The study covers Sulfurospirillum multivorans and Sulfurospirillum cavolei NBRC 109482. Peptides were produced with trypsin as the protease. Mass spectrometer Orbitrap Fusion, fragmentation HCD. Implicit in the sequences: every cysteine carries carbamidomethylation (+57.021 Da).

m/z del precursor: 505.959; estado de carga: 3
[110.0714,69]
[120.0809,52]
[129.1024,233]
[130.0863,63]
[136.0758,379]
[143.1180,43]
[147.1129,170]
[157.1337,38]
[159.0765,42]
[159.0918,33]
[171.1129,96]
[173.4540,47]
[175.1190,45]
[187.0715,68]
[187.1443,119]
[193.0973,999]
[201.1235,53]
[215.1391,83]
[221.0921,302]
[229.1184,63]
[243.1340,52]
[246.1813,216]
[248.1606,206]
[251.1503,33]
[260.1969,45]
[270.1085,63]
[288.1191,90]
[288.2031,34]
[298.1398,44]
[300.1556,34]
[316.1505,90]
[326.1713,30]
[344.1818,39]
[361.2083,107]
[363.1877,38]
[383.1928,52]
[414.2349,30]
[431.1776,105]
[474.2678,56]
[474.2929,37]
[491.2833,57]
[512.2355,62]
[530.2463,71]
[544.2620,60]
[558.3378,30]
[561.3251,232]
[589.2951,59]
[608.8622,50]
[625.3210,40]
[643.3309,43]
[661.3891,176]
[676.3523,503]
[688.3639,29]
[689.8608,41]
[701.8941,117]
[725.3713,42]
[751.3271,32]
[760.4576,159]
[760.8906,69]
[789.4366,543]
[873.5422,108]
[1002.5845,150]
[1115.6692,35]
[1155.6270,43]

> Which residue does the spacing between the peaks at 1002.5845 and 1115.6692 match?
Gap 113.0847: leucine or isoleucine (L/I), residue mass 113.0841.

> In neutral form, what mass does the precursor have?
1514.855 Da, found by subtracting 1.00728 from the m/z and multiplying the difference by 3.

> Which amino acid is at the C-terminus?
Lysine (K)

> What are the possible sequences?
IGETIEIVGIKDTK
Reliability: almost certain, 99%
Alternatives: none

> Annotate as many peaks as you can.
y1-18 (129.10), y1-17 (130.09), a2 (143.12), y1 (147.11), b2 (171.11), y2 (248.16), int. GET-18 (270.11), int. GET (288.12), b3 (300.16), int. ETI-18 (326.17), int. ETI (344.18), y3 (363.19), b4-18 (383.19), int. GIKD (414.23), y4 (491.28), y10^2+ (558.34), y11^2+ (608.86), b6-18 (625.32), b6 (643.33), y6 (661.39), y13^2+ (701.89), y7 (760.46), y8 (873.54), y9 (1002.58), y10 (1115.67)
Likely interfering peptide: GYLDSIDVK (2+), giving b2 (221.09), y2 (246.18), y3 (361.21), y4 (474.29), y5 (561.33), y6 (676.35), y7 (789.44)